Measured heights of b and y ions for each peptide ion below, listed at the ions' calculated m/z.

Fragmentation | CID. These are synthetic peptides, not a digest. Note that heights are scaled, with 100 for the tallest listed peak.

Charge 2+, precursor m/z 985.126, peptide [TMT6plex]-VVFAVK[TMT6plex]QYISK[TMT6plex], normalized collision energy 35
* 329.239 : 34% = b1
* 376.276 : 26% = y1
* 428.307 : 57% = b2
* 463.308 : 68% = y2
* 551.873 : 4% = b6^2
* 575.375 : 59% = b3
* 576.392 : 44% = y3
* 612.889 : 21% = y6^2
* 615.902 : 14% = b7^2
* 646.413 : 77% = b4
* 662.424 : 21% = y7^2
* 697.942 : 56% = y8^2
* 739.455 : 74% = y4
* 745.481 : 46% = b5
* 753.976 : 33% = b9^2
* 771.476 : 47% = y9^2
* 797.492 : 24% = b10^2
* 821.011 : 100% = y10^2
* 867.514 : 67% = y5
* 1102.739 : 66% = b6
* 1224.772 : 100% = y6
* 1230.797 : 51% = b7
* 1323.840 : 54% = y7
* 1393.861 : 59% = b8
* 1394.877 : 88% = y8
* 1506.945 : 63% = b9
* 1541.946 : 72% = y9
* 1593.977 : 26% = b10
* 1641.014 : 60% = y10

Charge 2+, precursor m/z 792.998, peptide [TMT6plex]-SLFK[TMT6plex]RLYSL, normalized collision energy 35
* 317.202 : 11% = b1
* 430.286 : 10% = b2
* 467.810 : 4% = b4^2
* 504.824 : 1% = y6^2
* 545.860 : 36% = b5^2
* 577.355 : 7% = b3
* 578.358 : 9% = y7^2
* 602.403 : 21% = b6^2
* 634.900 : 12% = y8^2
* 651.382 : 10% = y5
* 683.934 : 100% = b7^2
* 727.450 : 63% = b8^2
* 934.613 : 7% = b4
* 1008.640 : 11% = y6
* 1155.709 : 16% = y7
* 1268.793 : 10% = y8
* 1366.861 : 1% = b7

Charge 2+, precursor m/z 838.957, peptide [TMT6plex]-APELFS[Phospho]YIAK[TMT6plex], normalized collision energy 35
* 301.207 : 57% = b1
* 376.276 : 58% = y1
* 398.260 : 4% = b2
* 445.733 : 5% = y5^2
* 447.313 : 41% = y2
* 527.303 : 40% = b3
* 560.397 : 28% = y3
* 575.809 : 29% = y7^2
* 640.387 : 70% = b4
* 688.857 : 12% = y9^2
* 723.460 : 100% = y4
* 787.455 : 35% = b5
* 890.459 : 15% = y5
* 954.453 : 2% = b6
* 1037.527 : 7% = y6
* 1117.517 : 16% = b7
* 1150.611 : 20% = y7
* 1230.601 : 22% = b8
* 1279.654 : 47% = y8
* 1301.638 : 20% = b9
* 1376.706 : 38% = y9

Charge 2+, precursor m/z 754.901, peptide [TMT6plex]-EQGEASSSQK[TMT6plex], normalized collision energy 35
* 359.213 : 37% = b1
* 376.276 : 67% = y1
* 383.219 : 6% = y5^2
* 418.737 : 2% = y6^2
* 483.259 : 2% = y7^2
* 487.271 : 33% = b2
* 504.334 : 21% = y2
* 511.769 : 5% = y8^2
* 544.293 : 17% = b3
* 575.799 : 1% = y9^2
* 591.366 : 40% = y3
* 673.335 : 100% = b4
* 678.398 : 45% = y4
* 744.373 : 26% = b5
* 765.430 : 23% = y5
* 831.405 : 31% = b6
* 836.468 : 91% = y6
* 918.437 : 20% = b7
* 965.510 : 17% = y7
* 1005.469 : 24% = b8
* 1022.532 : 55% = y8
* 1133.527 : 34% = b9
* 1150.590 : 44% = y9

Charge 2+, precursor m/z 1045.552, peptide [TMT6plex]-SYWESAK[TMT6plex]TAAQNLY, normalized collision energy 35
* 480.266 : 3% = b2
* 655.861 : 7% = b7^2
* 666.345 : 5% = b3
* 679.341 : 1% = y6
* 706.385 : 8% = b8^2
* 741.903 : 19% = b9^2
* 777.422 : 22% = b10^2
* 780.389 : 2% = y7
* 795.387 : 13% = b4
* 805.922 : 1% = y12^2
* 841.451 : 40% = b11^2
* 882.419 : 8% = b5
* 887.454 : 2% = y13^2
* 898.473 : 93% = b12^2
* 953.457 : 4% = b6
* 955.015 : 100% = b13^2
* 1137.646 : 6% = y8
* 1208.684 : 4% = y9
* 1295.716 : 10% = y10
* 1310.714 : 7% = b7
* 1411.762 : 3% = b8
* 1424.758 : 4% = y11
* 1482.799 : 5% = b9
* 1553.836 : 3% = b10
* 1610.838 : 2% = y12
* 1681.895 : 1% = b11
* 1773.901 : 2% = y13

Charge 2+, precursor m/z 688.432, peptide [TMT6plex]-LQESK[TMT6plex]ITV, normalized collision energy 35
* 343.254 : 22% = b1
* 471.313 : 17% = b2
* 522.826 : 63% = b5^2
* 579.368 : 69% = b6^2
* 600.355 : 30% = b3
* 629.892 : 100% = b7^2
* 776.508 : 33% = y5
* 905.551 : 18% = y6
* 1033.609 : 34% = y7
* 1044.645 : 2% = b5